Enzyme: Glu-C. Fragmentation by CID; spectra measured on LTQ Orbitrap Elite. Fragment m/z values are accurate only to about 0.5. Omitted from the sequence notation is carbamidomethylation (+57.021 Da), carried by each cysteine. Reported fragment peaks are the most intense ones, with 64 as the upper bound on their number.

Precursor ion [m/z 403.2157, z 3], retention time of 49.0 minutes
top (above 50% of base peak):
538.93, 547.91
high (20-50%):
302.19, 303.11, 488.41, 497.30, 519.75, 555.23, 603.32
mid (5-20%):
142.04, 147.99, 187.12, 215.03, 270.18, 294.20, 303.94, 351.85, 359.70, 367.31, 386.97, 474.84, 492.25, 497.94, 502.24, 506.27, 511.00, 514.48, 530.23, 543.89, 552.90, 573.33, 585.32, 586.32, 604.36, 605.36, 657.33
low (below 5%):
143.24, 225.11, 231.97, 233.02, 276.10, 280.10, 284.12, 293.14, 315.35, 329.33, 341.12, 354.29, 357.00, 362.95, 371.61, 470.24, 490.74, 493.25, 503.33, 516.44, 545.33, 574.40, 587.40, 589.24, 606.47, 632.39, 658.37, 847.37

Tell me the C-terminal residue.
Glutamate (E)

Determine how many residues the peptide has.
The peptide is 10 residues long.

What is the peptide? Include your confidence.
ITKFDPTTRE (confidence 99%)

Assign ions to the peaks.
y1 at 147.99; y4 at 506.27; y5 at 603.32; y5^2 at 302.19; y6^2 at 359.70; y8^2 at 497.30; y9^2 at 547.91; b2 at 215.03; b5 at 605.36; b5^2 at 303.11; b6^2 at 351.85; y5-H2O at 585.32; y8-H2O^2 at 488.41; y9-H2O^2 at 538.93; a2 at 187.12; y5 13C at 604.36; b5 13C at 606.47

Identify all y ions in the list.
y1, y4, y5, y6, y8 and y9.

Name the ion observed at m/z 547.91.
At m/z 547.91: y9^2, corresponding to the last 9 residues (TKFDPTTRE), charge 2+.

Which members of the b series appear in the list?
b2, b5 and b6.

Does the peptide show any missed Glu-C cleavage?
Zero missed sites.